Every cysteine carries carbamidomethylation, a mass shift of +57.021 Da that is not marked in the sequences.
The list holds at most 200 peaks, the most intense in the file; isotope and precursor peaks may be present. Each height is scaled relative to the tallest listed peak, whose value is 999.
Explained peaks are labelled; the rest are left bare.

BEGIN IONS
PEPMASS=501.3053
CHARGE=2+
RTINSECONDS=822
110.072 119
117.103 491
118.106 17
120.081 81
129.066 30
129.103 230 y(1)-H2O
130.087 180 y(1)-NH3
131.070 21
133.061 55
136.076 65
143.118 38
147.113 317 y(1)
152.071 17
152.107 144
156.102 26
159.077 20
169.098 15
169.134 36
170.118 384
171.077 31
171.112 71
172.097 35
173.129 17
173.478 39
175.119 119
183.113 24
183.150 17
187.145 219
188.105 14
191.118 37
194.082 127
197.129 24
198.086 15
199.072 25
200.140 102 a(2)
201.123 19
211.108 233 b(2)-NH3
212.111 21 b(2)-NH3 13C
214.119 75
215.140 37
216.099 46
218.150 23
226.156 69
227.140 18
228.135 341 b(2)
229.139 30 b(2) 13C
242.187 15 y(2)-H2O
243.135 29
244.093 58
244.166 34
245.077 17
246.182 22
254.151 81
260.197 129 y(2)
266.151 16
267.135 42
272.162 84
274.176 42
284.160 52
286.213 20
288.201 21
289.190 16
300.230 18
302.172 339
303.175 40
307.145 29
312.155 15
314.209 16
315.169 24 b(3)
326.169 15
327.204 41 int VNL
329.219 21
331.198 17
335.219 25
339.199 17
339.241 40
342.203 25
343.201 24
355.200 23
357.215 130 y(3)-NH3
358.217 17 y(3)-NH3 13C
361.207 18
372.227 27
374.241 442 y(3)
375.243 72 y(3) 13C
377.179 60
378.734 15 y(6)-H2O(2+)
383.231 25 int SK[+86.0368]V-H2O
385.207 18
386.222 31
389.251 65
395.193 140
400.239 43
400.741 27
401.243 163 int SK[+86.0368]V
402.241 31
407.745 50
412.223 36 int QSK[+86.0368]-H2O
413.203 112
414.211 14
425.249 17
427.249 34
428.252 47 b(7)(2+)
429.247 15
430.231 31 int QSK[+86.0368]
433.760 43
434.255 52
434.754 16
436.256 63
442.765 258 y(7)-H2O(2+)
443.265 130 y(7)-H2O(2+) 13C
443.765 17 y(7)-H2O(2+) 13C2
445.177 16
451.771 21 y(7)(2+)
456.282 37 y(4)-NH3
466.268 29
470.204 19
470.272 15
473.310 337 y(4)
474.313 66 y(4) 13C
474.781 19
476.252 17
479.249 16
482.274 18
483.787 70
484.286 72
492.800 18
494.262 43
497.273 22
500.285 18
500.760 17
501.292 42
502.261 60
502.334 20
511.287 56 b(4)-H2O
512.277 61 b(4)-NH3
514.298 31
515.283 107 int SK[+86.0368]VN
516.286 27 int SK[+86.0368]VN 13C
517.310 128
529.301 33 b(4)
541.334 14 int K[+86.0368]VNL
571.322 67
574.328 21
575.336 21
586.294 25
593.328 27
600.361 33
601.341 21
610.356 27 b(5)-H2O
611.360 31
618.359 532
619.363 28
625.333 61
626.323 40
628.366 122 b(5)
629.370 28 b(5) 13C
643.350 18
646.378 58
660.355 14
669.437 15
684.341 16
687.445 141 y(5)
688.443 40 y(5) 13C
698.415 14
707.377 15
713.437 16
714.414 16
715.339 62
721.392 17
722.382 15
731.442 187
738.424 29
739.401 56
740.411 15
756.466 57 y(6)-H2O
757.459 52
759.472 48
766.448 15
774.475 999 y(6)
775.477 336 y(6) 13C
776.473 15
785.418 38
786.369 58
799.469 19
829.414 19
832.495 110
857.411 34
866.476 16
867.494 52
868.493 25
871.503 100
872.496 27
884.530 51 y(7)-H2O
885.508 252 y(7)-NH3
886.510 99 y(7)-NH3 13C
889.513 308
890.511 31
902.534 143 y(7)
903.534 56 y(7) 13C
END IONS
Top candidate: VQSK[+86.0368]VNLK
ID confidence: probable, 90%
Molecular formula: C44H80N12O14 | Calculated monoisotopic mass: 1000.5917 Da | Precursor error: +4.3 ppm | Intensity explained: 44% | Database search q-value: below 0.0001 | Organism: Mus musculus | Order not fixed by the main ion series: none

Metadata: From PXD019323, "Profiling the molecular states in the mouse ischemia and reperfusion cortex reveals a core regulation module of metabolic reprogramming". Origin (species): Mus musculus. Protease for the digest: trypsin. The measurements used Q Exactive Plus as the mass spectrometer and HCD for fragmentation.